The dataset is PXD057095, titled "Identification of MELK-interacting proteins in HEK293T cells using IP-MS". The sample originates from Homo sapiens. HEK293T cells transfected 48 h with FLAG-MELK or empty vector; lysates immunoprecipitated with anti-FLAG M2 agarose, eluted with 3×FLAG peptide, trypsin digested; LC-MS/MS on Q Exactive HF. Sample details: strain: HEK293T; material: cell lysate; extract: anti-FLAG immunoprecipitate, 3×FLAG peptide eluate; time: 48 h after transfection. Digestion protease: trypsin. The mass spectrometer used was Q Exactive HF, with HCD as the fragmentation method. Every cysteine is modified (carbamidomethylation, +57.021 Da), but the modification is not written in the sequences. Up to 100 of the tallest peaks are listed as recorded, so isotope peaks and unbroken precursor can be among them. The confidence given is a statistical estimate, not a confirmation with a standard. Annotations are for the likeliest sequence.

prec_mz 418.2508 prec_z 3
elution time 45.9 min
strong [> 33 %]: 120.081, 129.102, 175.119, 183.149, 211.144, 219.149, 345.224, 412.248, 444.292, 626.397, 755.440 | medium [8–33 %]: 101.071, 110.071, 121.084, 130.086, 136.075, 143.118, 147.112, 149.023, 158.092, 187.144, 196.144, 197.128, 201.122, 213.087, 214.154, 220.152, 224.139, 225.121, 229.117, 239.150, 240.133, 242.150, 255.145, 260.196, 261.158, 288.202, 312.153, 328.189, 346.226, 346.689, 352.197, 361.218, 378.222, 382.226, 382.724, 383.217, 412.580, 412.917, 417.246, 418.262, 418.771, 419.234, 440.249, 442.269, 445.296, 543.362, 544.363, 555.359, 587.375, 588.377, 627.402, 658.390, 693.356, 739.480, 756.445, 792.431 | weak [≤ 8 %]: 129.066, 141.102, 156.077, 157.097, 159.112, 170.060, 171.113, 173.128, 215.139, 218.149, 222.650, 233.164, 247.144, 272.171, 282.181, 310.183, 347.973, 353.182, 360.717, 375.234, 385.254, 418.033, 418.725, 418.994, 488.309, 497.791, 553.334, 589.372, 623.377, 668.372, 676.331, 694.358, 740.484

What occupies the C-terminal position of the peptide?
R, arginine.

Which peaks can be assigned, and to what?
y1 175.119, y2 288.202, y3 345.224, y4 444.292, y4 2+ 222.650, y5 543.362, y6 658.390, y7 755.440, y7 2+ 378.222, y8 2+ 442.269, b2 242.150, y1-NH3 158.092, y9-NH3 2+ 497.791, b2-H2O 224.139, b2-NH3 225.121, b3-H2O 352.197, b3-NH3 353.182, b6-NH3 693.356, b6-H2O 2+ 346.689, b7-NH3 792.431, a1 101.071, a2 214.154, precursor-H2O 3+ 412.248, int. PDV 312.153, int. KPDV 440.249, y3 isotope 346.226, precursor-H2O 3+ isotope 412.580, precursor-H2O 3+ 2nd isotope 412.917, y4 isotope 445.296, y5 isotope 544.363, b6-NH3 isotope 694.358, y7 isotope 756.445

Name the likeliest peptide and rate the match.
1) QLQKPDVVGIR, probability 0.99

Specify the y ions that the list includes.
y1, y2, y3, y4, y5, y6, y7 and y8.

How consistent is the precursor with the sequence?
Error in ppm: +0.5 (calculated m/z 418.2506).